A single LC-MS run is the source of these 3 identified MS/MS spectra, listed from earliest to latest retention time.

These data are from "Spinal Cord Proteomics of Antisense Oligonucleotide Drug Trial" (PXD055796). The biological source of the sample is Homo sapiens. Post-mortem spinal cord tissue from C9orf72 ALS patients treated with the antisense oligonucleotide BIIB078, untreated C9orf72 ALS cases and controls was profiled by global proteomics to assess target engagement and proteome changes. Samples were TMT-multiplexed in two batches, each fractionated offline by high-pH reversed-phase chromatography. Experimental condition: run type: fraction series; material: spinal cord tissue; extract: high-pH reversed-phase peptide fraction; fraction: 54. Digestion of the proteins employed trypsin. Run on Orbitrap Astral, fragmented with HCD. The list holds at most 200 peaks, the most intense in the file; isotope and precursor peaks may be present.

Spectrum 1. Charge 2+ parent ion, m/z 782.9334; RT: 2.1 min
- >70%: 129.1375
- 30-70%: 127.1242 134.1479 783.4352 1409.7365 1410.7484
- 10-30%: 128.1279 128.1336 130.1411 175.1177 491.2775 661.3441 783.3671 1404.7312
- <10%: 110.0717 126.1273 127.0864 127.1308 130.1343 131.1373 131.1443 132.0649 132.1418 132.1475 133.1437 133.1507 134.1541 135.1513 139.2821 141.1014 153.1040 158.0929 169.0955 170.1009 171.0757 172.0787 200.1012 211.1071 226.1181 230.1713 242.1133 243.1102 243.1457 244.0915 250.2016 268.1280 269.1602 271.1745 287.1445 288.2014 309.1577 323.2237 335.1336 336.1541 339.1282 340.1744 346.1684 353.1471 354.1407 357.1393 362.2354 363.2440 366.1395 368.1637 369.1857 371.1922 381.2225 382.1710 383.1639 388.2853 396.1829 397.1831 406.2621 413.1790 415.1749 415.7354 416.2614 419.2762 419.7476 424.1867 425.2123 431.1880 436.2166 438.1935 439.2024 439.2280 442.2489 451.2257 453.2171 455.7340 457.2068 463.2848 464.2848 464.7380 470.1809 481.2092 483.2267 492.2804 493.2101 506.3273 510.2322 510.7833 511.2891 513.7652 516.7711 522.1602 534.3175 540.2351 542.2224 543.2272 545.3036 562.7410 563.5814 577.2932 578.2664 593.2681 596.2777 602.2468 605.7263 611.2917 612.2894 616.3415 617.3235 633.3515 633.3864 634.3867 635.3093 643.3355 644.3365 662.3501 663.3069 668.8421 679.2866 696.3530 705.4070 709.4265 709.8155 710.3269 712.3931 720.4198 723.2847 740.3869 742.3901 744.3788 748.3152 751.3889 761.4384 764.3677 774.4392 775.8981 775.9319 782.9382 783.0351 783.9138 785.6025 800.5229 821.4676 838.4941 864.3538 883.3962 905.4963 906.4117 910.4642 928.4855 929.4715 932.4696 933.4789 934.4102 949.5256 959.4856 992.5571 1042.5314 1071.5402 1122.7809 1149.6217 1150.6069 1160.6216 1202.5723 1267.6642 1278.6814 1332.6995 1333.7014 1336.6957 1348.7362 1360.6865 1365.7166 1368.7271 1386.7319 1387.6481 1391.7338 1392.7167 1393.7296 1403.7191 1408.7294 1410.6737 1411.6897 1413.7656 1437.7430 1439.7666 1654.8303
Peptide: [TMTpro]-TQVSTQAEQLR
P(correct): 90%
Alternatives: none found
Chemical formula: C59[13C]7H114N18[15N]2O23 | Cleavages seen: 10 of 10 | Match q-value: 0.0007 | Order taken from the database: none
Ion assignments: reporter ion 126.1273, reporter ion 127.1242, reporter ion 127.1308, reporter ion 128.1279, reporter ion 128.1336, reporter ion 129.1375, reporter ion 130.1343, reporter ion 130.1411, reporter ion 131.1373, reporter ion 131.1443, reporter ion 132.1418, reporter ion 132.1475, reporter ion 133.1437, reporter ion 133.1507, reporter ion 134.1479, reporter ion 134.1541, reporter ion 135.1513, y1-NH3 158.0929, y1 175.1177, y2-NH3 271.1745, y2 288.2014, b1 406.2621, y3 416.2614, a2 506.3273, b2 534.3175, y4 545.3036, y5 616.3415, b3 633.3864, b4 720.4198, p²⁺ 782.9382, b5 821.4676, y8 932.4696, b6 949.5256

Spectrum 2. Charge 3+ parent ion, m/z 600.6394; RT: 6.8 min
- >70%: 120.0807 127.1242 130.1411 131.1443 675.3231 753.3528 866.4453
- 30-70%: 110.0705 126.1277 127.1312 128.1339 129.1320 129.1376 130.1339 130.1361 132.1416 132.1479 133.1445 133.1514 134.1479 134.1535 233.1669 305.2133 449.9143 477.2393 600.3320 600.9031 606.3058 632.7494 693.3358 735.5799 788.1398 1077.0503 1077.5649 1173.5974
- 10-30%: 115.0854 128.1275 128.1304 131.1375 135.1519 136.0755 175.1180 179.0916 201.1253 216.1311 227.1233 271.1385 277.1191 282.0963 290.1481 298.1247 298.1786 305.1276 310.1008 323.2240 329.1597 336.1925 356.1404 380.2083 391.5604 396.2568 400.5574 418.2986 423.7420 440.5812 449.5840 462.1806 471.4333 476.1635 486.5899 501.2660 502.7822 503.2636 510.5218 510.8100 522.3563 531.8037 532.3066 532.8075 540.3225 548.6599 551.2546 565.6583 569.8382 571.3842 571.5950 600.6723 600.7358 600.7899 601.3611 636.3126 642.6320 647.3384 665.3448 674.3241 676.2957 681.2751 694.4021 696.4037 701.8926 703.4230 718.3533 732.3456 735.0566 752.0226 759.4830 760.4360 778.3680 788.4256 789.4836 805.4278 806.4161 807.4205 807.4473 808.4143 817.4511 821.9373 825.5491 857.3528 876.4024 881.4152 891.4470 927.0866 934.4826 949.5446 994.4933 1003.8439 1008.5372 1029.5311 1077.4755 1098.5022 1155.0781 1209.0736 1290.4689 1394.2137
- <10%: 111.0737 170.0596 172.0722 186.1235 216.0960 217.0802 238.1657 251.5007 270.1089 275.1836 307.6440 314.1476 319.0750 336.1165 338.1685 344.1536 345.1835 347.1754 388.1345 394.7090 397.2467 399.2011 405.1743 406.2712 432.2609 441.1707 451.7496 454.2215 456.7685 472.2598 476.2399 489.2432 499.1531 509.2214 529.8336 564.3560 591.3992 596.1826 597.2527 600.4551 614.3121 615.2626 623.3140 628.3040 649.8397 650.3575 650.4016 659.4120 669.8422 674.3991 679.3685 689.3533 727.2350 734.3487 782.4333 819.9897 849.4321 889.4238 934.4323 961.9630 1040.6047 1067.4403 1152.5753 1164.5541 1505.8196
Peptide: [TMTpro]-DGESLQLFEQSSR
P(correct): 99%
Alternatives: none found
Chemical formula: C70[13C]7H123N19[15N]2O28 | Cleavages seen: 7 of 12 | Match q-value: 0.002 | Order taken from the database: D1-E3, F8-E9, Q10-S12
Ion assignments: imm F 120.0807, reporter ion 126.1277, reporter ion 127.1242, reporter ion 127.1312, reporter ion 128.1275, reporter ion 128.1304, reporter ion 128.1339, reporter ion 129.1320, reporter ion 129.1376, reporter ion 130.1339, reporter ion 130.1361, reporter ion 130.1411, reporter ion 131.1375, reporter ion 131.1443, reporter ion 132.1416, reporter ion 132.1479, reporter ion 133.1445, reporter ion 133.1514, reporter ion 134.1479, reporter ion 134.1535, reporter ion 135.1519, y1 175.1180, cleaved tag 305.2133, internal-FEQ 405.1743, y4 477.2393, y8-NH3²⁺ 489.2432, b3 606.3058, a4 665.3448, b4-H2O 675.3231, b4 693.3358, y6 753.3528, b5 806.4161, b5 M+1 807.4205, y7 866.4453, b6 934.4826, y8 994.4933

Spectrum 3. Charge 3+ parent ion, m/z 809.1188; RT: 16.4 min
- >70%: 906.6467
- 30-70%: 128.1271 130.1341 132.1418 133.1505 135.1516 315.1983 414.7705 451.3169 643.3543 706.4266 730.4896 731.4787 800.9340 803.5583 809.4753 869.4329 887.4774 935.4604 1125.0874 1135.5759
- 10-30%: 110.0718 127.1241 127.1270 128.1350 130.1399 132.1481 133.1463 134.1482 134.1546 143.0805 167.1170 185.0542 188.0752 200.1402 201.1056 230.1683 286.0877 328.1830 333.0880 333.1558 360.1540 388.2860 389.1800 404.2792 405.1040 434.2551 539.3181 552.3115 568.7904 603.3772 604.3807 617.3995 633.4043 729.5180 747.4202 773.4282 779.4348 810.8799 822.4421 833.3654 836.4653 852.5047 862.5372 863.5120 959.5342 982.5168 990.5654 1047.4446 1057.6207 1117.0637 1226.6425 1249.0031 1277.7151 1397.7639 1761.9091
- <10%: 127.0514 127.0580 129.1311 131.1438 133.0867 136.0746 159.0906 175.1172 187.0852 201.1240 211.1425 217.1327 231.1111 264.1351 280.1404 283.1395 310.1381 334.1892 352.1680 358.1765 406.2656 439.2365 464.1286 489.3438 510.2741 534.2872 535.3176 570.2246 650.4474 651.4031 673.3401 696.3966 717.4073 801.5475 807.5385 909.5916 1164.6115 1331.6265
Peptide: [TMTpro]-IAAGLPMAGIPFLTTDLTYR
P(correct): 90%
Alternatives: none found
Chemical formula: C106[13C]7H182N24[15N]2O30S | Cleavages seen: 9 of 19 | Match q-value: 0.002 | Order taken from the database: I1-A2, A3-G4, P6-I10, P11-F12, T14-D16, T18-Y19
Ion assignments: reporter ion 127.1241, reporter ion 127.1270, reporter ion 128.1271, reporter ion 128.1350, reporter ion 129.1311, reporter ion 130.1341, reporter ion 130.1399, reporter ion 131.1438, reporter ion 132.1418, reporter ion 132.1481, reporter ion 133.1463, reporter ion 133.1505, reporter ion 134.1482, reporter ion 134.1546, reporter ion 135.1516, imm Y 136.0746, y1 175.1172, y3 439.2365, b2 489.3438, y4 552.3115, b4 617.3995, b5 730.4896, y7 869.4329, y8 982.5168, y10 1226.6425